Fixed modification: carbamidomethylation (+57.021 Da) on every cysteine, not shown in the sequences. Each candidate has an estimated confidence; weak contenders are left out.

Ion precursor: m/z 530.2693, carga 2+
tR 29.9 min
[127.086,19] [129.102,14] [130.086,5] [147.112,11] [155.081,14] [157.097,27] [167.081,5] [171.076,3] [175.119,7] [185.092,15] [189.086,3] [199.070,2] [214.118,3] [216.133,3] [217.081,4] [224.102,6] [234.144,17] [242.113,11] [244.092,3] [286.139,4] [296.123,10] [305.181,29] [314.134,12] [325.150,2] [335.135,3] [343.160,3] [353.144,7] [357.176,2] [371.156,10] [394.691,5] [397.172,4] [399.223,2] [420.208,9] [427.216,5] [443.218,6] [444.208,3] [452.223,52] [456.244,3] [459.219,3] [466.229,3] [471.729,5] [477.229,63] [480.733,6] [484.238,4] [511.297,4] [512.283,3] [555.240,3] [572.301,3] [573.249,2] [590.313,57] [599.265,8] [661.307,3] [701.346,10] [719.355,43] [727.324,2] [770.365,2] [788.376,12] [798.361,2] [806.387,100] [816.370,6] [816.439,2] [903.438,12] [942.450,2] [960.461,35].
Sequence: VGPSEIGDASK
Match confidence: 0.99
Mods: none; Formula: C44H74N12O18; Monoisotopic mass: 1058.5244 Da; Mass error: -0.3 ppm; Matched intensity: 90%; Backbone bonds with an ion: 10 of 10; Source protein: Filamin-C (FLNC, Q14315); Position in protein: 2033-2043; Taxon: Homo sapiens
Fragment matches: [(147.112, "y_1"), (234.144, "y_2"), (305.181, "y_3"), (420.208, "y_4"), (477.229, "y_5"), (590.313, "y_6"), (719.355, "y_7"), (806.387, "y_8"), (903.438, "y_9"), (452.223, "y_9++"), (960.461, "y_10"), (480.733, "y_10++"), (157.097, "b_2"), (130.086, "y_1-NH3"), (216.133, "y_2-H2O"), (459.219, "y_5-H2O"), (572.301, "y_6-H2O"), (701.346, "y_7-H2O"), (788.376, "y_8-H2O"), (394.691, "y_8-H2O++"), (443.218, "y_9-H2O++"), (942.450, "y_10-H2O"), (471.729, "y_10-H2O++"), (129.102, "a_2"), (127.086, "internal GP-CO"), (155.081, "internal GP"), (167.081, "internal PS-H2O"), (185.092, "internal PS"), (189.086, "internal SE-CO"), (199.070, "internal SE-H2O"), (217.081, "internal SE"), (224.102, "internal GPS-H2O"), (242.113, "internal GPS"), (244.092, "internal GDA"), (286.139, "internal IGD"), (296.123, "internal PSE-H2O"), (314.134, "internal PSE"), (357.176, "internal IGDA"), (371.156, "internal GPSE"), (427.216, "internal PSEI"), (484.238, "internal PSEIG"), (599.265, "internal PSEIGD")]

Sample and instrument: The sample analysed here came from Homo sapiens. Recorded for this sample: clinical group: histologically normal; time: adult; material: gallbladder; extract: basic reversed-phase peptide fractionation; method: basic reversed-phase fractionation, LTQ Orbitrap Elite; fraction: 17. Fragmentation used: HCD.